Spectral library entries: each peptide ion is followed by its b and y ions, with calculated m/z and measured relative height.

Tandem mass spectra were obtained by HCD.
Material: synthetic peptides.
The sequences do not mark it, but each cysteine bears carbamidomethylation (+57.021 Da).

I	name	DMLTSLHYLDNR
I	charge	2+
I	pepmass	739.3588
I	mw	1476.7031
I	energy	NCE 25
idx peak_mz Abundance Annotation
1 175.119 117 y1
2 247.075 367 b2
3 289.162 1000 y2
4 360.159 183 b3
5 461.206 117 b4
6 517.273 167 y4
7 559.783 250 y9^2
8 616.325 350 y10^2
9 680.336 317 y5
10 681.845 133 y11^2
11 798.381 283 b7
12 817.395 633 y6
13 930.479 133 y7
14 961.445 133 b8
15 1017.511 350 y8
16 1118.559 367 y9
17 1189.556 617 b10

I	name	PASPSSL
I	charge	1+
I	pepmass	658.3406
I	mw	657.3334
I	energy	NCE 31
idx peak_mz Abundance Annotation
1 169.097 110 b2
2 219.134 140 y2
3 256.129 290 b3
4 306.166 100 y3
5 403.219 1000 y4
6 440.214 90 b5
7 490.251 300 y5
8 527.246 80 b6

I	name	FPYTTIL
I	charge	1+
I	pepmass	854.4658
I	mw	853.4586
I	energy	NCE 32
idx peak_mz Abundance Annotation
1 245.128 1000 b2
2 245.186 230 y2
3 408.192 610 b3
4 509.239 670 b4
5 610.287 320 b5
6 707.397 180 y6
7 723.371 270 b6

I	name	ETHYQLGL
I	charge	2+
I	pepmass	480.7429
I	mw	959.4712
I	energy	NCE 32
idx peak_mz Abundance Annotation
1 132.102 1000 y1
2 189.123 1000 y2
3 302.207 60 y3
4 330.143 60 b5^2
5 368.156 520 b3
6 531.220 470 b4
7 659.278 960 b5
8 772.362 220 b6
9 829.384 200 b7

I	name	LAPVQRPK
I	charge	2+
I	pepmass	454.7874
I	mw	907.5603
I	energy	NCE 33
idx peak_mz Abundance Annotation
1 147.113 120 y1
2 185.128 80 b2
3 244.166 680 y2
4 314.200 20 y5^2
5 362.727 1000 y6^2
6 398.245 110 y7^2
7 400.267 30 y3
8 528.325 480 y4
9 627.394 340 y5
10 724.446 490 y6
11 795.484 30 y7